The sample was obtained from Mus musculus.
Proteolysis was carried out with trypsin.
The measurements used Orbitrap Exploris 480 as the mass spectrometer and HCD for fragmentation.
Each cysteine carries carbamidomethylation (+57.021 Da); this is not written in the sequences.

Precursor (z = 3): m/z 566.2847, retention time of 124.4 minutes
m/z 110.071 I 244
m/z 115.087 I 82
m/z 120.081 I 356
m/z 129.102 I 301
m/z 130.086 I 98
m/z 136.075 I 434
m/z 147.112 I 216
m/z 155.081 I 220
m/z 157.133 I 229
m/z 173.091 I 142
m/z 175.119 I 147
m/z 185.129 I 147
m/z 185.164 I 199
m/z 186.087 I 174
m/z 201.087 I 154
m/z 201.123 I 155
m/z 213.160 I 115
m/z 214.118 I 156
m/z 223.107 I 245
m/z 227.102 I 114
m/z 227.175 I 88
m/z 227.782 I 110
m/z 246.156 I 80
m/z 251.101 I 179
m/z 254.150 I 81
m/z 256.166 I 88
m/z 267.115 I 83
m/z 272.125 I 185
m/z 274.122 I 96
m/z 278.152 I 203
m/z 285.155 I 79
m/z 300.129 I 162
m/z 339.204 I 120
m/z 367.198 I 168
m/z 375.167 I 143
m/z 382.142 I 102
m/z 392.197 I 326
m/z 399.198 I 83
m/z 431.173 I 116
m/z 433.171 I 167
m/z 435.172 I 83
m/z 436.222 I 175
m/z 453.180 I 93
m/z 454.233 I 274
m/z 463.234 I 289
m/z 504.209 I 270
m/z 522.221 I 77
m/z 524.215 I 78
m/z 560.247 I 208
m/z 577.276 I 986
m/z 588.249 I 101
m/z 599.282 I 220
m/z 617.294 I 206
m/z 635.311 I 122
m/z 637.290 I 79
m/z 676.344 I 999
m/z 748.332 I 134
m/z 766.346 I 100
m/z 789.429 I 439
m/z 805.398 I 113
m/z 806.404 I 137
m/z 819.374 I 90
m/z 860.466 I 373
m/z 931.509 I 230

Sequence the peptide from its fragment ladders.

Neutral precursor mass: 1695.832 Da, from m/z 566.2847 at charge 3+.

Series: y; read from: C-terminus; start: water plus a proton (19.018):
y1 147.112: +128.094 = K
y2 278.152: +131.040 = M
y3 392.197: +114.045 = N
y4 463.234: +71.037 = A
y5 577.276: +114.042 = N
y6 676.344: +99.068 = V
y7 789.429: +113.085 = L/I
y8 860.466: +71.037 = A
y9 931.509: +71.043 = A
Last y ion to whole peptide (MH+): 765.33 = an unresolved gap

The b series goes from the N-terminus, and its starting value is a proton (1.007):
b2 201.087: +200.080 = a mass that would fit A + E
b3 272.125: +71.038 = A
b(n) 635.311: +363.186 = an unresolved gap
b(n) 766.346: +131.035 = M

From these steps alone: <200.080>A<363.186>MAALVNANMK. Mass does not tell L from I, so L stands for either.

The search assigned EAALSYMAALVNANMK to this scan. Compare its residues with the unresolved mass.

200.080 = EA (calculated 200.080)
363.186 = LSY (calculated 363.179)
Total: 1695.832 Da calculated, 1695.832 Da from the precursor.

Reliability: 99%
Assigned peaks: {"129.102": "y1-H2O", "130.086": "y1-NH3", "136.075": "immonium Y", "147.112": "y1", "157.133": "int AL-CO", "173.091": "a2", "185.129": "int AL", "185.164": "int LV-CO", "186.087": "int NA", "201.087": "b2", "201.123": "int LS", "213.160": "int LV", "214.118": "int VN", "223.107": "int SY-CO", "251.101": "int SY", "256.166": "int AAL", "272.125": "b3", "274.122": "int MAA", "278.152": "y2", "285.155": "int VNA", "300.129": "int NAN", "367.198": "b4-H2O", "375.167": "y3-NH3", "382.142": "int SYM", "392.197": "y3", "399.198": "int VNAN", "431.173": "int NANM", "453.180": "int SYMA", "454.233": "b5-H2O", "463.234": "y4", "560.247": "y5-NH3", "577.276": "y5", "617.294": "b6-H2O", "635.311": "b6", "676.344": "y6", "748.332": "b7-H2O", "766.346": "b7", "789.429": "y7", "819.374": "b8-H2O", "860.466": "y8", "931.509": "y9"}